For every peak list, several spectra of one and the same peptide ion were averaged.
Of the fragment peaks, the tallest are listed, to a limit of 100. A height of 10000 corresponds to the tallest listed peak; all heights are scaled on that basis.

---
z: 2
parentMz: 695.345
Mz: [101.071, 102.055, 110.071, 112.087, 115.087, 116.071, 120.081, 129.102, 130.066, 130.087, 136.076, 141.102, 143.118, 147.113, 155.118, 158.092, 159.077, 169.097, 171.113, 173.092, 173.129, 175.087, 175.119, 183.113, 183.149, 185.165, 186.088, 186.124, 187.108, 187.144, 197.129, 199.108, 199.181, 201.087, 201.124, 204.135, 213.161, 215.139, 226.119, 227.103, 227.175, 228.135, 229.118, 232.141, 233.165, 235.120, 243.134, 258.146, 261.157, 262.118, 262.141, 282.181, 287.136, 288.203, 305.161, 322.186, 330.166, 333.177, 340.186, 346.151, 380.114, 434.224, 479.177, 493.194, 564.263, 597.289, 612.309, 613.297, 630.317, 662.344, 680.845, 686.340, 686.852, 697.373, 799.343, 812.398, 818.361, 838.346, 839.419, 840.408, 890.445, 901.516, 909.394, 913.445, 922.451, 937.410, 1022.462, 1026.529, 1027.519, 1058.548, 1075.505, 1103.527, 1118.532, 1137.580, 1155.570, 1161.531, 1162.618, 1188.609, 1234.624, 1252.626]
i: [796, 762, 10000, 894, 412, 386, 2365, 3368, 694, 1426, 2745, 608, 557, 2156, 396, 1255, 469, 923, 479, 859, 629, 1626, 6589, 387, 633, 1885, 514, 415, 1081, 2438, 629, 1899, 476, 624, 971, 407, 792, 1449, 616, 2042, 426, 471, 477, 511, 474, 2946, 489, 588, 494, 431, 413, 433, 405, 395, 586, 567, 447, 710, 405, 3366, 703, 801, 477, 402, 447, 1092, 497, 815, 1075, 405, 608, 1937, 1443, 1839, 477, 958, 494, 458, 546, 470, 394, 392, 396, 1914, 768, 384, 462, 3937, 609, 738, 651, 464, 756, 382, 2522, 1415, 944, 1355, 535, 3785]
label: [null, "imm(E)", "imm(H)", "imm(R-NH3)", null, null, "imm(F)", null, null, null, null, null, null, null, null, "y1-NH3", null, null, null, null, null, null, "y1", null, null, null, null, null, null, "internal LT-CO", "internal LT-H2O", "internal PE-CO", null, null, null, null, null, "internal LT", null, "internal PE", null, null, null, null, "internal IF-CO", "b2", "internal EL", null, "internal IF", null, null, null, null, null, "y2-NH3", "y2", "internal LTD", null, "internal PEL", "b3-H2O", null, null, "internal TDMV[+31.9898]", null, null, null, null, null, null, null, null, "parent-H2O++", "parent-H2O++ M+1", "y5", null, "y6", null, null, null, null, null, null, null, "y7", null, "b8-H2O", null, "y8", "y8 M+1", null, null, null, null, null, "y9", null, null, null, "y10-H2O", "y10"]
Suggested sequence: HPELTDMV[+31.9898]IFR, 0.99
Bonds covered: 8 of 10
Protein: Isocitrate dehydrogenase [NADP] (icd, P08200)

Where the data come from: The sample was prepared from Escherichia coli. Spectra were acquired by HCD fragmentation.